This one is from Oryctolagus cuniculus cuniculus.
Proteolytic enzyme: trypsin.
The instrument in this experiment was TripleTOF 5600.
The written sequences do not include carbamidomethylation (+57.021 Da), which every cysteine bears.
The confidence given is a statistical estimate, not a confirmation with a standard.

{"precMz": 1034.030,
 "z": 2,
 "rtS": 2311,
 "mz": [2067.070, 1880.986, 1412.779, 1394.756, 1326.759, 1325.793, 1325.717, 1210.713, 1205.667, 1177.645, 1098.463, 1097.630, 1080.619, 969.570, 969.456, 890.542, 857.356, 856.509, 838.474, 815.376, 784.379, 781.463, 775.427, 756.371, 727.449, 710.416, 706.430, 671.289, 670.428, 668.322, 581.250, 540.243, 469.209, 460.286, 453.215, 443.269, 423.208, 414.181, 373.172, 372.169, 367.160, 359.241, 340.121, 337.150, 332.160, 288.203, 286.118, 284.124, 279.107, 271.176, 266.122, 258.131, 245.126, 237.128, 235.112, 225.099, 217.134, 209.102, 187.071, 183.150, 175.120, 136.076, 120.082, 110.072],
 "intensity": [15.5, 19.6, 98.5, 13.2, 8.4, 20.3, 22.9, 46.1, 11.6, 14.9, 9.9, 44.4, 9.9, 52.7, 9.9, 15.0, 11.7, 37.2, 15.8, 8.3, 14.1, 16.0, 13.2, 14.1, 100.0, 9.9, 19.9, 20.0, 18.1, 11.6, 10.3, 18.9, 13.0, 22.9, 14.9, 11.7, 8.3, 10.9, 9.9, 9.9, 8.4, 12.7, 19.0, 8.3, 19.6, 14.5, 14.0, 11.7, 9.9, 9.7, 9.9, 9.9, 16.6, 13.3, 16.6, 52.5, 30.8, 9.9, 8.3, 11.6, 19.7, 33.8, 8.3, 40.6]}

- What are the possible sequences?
  GEPFSHSDLQLEGPITAIR
Reliability: 99%

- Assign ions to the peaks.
  110.07 imm H; 120.08 imm F; 175.12 y1; 187.07 b2; 217.13 internal PF-CO; 225.10 internal SH; 245.13 internal PF; 271.18 y2-NH3; 284.12 b3; 288.20 y2; 332.16 internal PFS; 359.24 y3; 372.17 internal FSH; 443.27 y4-NH3; 460.29 y4; 670.43 y6; 710.42 y7-NH3; 727.45 y7; 775.43 y14(2+); 838.47 y8-H2O; 857.36 b8; 969.57 y9; 1080.62 y10-NH3; 1097.63 y10; 1098.46 b10; 1210.71 y11; 1325.72 y12; 1394.76 y13-H2O; 1412.78 y13; 1880.99 y17

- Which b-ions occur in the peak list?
  b2, b3, b8 and b10.

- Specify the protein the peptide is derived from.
  Jacalin-type lectin domain-containing protein (A0A5F9CRL8), residues 106 to 124 (shared; other genes: 1).